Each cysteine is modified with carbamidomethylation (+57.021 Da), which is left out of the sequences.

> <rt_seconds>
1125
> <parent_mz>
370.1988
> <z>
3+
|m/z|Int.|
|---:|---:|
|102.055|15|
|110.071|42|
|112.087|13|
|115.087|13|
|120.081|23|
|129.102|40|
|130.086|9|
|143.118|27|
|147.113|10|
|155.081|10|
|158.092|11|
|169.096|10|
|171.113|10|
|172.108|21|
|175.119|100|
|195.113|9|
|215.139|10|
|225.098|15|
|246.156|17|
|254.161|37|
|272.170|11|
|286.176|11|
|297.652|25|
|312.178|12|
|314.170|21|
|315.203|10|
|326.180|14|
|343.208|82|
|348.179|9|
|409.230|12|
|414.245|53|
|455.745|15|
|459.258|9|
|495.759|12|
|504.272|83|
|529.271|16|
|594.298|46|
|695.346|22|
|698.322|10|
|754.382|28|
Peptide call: TPRPQDAPAR [99%]
PTMs: none | Elemental formula: C46H77N17O15 | Theoretical neutral mass: 1107.5785 Da | Precursor error: -3.5 ppm | Intensity explained: 64% | Backbone bonds with an ion: 8 of 9 | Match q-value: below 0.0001 | Protein's organism: Homo sapiens
Labelled peaks: [(175.119, "y1"), (504.272, "y9 2+"), (343.208, "y3"), (414.245, "y4"), (594.298, "int. PRPQD"), (254.161, "int. PR"), (754.382, "y7"), (695.346, "b6"), (172.108, "y3 2+"), (246.156, "y2"), (529.271, "y5"), (455.745, "y8 2+"), (326.180, "y3-NH3"), (112.087, "imm(R-NH3)"), (495.759, "y9-NH3 2+"), (158.092, "y1-NH3"), (171.113, "a2"), (169.096, "int. AP"), (348.179, "b6 2+")]

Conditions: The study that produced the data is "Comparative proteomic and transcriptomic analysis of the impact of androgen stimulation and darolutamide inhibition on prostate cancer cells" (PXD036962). This sample is of Homo sapiens origin. Sample details: strain: VCaP; material: prostate cancer cell line. Proteolytic enzyme: trypsin. The instrument was Q Exactive Plus, and the fragmentation method was HCD.